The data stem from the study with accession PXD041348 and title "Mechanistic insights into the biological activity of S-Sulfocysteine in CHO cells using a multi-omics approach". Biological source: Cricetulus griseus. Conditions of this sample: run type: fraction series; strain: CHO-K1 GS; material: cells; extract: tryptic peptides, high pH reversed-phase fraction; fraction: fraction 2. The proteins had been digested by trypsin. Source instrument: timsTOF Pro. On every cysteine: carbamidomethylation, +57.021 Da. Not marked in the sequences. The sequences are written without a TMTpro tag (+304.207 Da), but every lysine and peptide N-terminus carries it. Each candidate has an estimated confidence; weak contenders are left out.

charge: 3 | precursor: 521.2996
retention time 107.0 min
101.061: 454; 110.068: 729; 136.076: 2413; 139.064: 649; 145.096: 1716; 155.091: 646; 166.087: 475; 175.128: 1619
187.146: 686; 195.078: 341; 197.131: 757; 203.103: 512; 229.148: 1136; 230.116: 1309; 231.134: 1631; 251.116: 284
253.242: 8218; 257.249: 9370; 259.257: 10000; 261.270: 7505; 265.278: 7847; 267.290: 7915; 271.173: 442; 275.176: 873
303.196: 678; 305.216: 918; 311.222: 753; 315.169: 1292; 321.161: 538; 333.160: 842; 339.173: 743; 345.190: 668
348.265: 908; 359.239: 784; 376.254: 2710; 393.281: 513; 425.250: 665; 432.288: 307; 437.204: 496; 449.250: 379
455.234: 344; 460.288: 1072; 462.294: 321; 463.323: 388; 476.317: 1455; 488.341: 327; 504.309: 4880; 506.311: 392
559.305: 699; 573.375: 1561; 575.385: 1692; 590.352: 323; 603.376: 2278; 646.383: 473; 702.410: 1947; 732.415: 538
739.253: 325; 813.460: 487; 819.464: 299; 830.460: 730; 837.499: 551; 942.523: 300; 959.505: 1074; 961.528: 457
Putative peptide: AQVEQELTALR (near certain, 99%)
Modified residues: only the fixed ones
Precursor error: -1.7 ppm
Explained intensity: 22%
Backbone bonds with an ion: 8 of 10
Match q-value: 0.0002
Species: Cricetulus griseus
Observed mass: 1560.877 Da
Residues the ladder does not order: A9-R11
Fragment annotation:
m/z 359.239: y3 +ALR
m/z 460.288: y4 +T
m/z 573.375: y5 +L
m/z 702.410: y6 +E
m/z 830.460: y7 +Q
m/z 959.505: y8 +E
m/z 376.254: b1 +A
m/z 504.309: b2 +Q
m/z 603.376: b3 +V
m/z 732.415: b4 +E
m/z 271.173: y2-NH3
m/z 813.460: y7-NH3
m/z 476.317: a2
m/z 575.385: a3
m/z 305.216: intact tag